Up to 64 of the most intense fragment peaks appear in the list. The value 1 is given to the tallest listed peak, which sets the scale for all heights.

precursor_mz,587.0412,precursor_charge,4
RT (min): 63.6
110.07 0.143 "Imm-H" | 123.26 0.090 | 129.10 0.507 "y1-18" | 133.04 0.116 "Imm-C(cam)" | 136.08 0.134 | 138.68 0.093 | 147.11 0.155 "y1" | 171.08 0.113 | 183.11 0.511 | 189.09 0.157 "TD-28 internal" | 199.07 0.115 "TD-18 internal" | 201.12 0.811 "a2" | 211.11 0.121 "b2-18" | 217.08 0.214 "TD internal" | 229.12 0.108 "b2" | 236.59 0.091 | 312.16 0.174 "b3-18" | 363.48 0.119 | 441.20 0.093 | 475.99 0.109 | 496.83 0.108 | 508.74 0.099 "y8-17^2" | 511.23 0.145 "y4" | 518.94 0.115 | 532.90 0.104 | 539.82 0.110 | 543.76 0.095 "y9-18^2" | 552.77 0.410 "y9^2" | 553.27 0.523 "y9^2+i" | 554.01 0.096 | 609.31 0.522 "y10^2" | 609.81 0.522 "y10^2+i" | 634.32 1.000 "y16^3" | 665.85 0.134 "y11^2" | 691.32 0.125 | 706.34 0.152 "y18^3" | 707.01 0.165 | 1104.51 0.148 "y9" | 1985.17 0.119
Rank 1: EVTDPAKC(+57.02)NLLAEKQHGFC(+57.02)K (highly likely, 90%)
Mods: carbamidomethylation on C8 and carbamidomethylation on C19
Monoisotopic mass: 2344.1304 Da
Mass error: +2.3 ppm
Matched intensity: 74%
Backbone bonds with an ion: 7 of 19
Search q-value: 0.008
Protein: Alpha-2-HS-glycoprotein (Ahsg, P29699)
Residues: 212-231
Taxon: Mus musculus
Observed mass: 2344.136 Da
Order not shown by the fragments: E1-V2, T3-D4, P5-N9, A12-H16, G17-C19

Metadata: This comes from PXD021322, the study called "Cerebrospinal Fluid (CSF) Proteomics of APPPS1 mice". The biological material was derived from Mus musculus. The study explores proteome changes in the cerebrospinal fluid of APPPS1 transgenic mice, a model of β-amyloidosis, across age and disease. The aim is to relate cerebrospinal fluid protein changes to disease-state microglia signatures. Sample conditions: material: cerebrospinal fluid; time: adult. Proteins were digested with trypsin. The peptide ions were fragmented by HCD; the mass spectrometer was Q Exactive.